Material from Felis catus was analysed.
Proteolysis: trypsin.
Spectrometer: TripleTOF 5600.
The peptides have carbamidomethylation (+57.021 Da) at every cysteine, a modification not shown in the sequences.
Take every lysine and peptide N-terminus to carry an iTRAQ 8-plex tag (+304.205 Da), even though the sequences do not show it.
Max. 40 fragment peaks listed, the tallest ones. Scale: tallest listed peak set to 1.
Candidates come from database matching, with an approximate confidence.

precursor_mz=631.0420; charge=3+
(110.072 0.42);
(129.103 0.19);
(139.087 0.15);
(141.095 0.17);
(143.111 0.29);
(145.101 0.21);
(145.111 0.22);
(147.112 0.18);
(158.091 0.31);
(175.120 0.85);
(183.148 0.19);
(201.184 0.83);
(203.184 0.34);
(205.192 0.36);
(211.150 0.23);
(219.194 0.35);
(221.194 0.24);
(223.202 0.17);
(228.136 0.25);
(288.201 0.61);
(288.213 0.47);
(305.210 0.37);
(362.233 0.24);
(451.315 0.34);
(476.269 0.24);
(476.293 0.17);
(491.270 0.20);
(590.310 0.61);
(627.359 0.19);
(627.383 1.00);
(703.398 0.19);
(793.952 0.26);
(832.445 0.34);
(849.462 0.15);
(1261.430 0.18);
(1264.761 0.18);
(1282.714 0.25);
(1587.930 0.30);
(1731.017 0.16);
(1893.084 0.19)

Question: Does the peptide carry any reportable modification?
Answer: No, there is none to report.

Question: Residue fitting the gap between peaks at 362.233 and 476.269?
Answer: Measured gap 114.036 versus residue mass 114.043: a match to asparagine (N).

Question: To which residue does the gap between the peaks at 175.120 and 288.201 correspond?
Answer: Here the gap is 113.081, a match for leucine or isoleucine (L/I) with its residue mass of 113.084.

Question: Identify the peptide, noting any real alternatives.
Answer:
- GNNLEKPLELR 99%

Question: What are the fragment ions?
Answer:
158.091 → y1-NH3
175.120 → y1
288.201 → y2
305.210 → tag ion
362.233 → b1
476.269 → b2
590.310 → b3
627.383 → y5
703.398 → b4
793.952 → b9-NH3(2+)
832.445 → b5
1264.761 → b6

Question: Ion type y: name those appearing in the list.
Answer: y1, y2 and y5.

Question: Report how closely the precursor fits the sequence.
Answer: Referenced to the computed m/z of 631.0455, the error is -5.6 ppm.

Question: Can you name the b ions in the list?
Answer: b1, b2, b3, b4, b5 and b6.

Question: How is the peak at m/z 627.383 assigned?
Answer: At m/z 627.383: y5, corresponding to the last 5 residues (PLELR), charge 1+.